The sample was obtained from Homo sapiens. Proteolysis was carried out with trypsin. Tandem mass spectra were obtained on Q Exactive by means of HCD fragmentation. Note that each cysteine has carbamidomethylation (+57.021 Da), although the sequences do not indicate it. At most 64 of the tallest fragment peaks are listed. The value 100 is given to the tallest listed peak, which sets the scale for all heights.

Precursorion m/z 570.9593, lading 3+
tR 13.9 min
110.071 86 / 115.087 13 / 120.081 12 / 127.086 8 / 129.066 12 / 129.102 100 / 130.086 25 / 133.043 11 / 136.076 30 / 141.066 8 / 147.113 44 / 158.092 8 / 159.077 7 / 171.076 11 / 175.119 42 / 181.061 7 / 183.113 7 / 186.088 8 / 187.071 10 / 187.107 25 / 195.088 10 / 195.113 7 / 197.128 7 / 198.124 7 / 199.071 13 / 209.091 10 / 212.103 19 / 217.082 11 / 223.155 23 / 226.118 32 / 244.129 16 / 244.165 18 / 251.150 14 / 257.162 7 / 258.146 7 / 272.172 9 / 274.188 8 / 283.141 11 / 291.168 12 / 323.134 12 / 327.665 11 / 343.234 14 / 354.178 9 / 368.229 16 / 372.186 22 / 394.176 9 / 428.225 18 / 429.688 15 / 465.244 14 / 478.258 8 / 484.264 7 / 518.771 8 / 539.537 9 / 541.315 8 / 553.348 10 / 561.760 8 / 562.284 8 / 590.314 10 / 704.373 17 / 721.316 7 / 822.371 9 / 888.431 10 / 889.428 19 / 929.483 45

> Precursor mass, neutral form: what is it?
1709.856 Da, found by subtracting 1.00728 from the m/z and multiplying the difference by 3.

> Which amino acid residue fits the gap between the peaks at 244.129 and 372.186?
They sit 128.057 apart, and that matches glutamine (Q) (residue mass 128.059).

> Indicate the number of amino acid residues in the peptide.
Peptide length = 15 residues.

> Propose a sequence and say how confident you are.
1. DKQPNAQPQYLHGSK (prob. 0.99)

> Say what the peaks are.
| m/z | ion |
|---|---|
| 110.071 | immonium H |
| 129.102 | y1-H2O |
| 130.086 | y1-NH3 |
| 136.076 | immonium Y |
| 147.113 | y1 |
| 226.118 | b2-H2O |
| 244.129 | b2 |
| 283.141 | b5-H2O^2+ |
| 291.168 | y3 |
| 327.665 | b6^2+ |
| 354.178 | b3-H2O |
| 372.186 | b3 |
| 428.225 | y4 |
| 465.244 | y8^2+ |
| 541.315 | y5 |
| 704.373 | y6 |
| 929.483 | y8 |